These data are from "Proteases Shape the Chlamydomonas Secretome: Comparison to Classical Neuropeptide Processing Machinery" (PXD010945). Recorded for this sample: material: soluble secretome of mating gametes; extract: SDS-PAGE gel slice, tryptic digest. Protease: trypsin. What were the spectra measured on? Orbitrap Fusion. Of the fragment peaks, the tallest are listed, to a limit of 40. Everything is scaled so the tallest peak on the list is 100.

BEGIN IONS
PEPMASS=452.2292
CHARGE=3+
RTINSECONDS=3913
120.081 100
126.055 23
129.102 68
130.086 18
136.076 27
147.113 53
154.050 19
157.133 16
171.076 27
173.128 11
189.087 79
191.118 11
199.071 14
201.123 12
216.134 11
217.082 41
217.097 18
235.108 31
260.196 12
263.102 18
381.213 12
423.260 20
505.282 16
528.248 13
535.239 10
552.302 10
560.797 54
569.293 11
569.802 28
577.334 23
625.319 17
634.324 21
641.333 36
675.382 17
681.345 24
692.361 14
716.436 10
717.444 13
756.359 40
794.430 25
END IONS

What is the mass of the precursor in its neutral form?
Multiplying (m/z − 1.00728) by 3 gives a neutral mass of 1353.666 Da.

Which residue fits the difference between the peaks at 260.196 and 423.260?
Between the peaks lies a gap of 163.064, matching tyrosine (Y), for which the residue mass is 163.063.

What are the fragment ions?
y1 147.113
y2 260.196
y3 423.260
y4 552.302
y5 681.345
y6 794.430
y8^2 505.282
y9^2 569.802
y10^2 634.324
b2 217.082
y1-H2O 129.102
y1-NH3 130.086
y9-H2O^2 560.797
y10-H2O^2 625.319
b2-H2O 199.071
a2 189.087
int. SK 216.134
int. LEEY 535.239
Imm-Y 136.076

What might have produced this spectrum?
SEESKLEEYIK
Posterior probability: 0.99

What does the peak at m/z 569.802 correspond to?
m/z 569.802 is identified as y9^2, representing the last 9 residues (ESKLEEYIK), charge 2+.

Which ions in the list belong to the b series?
b2.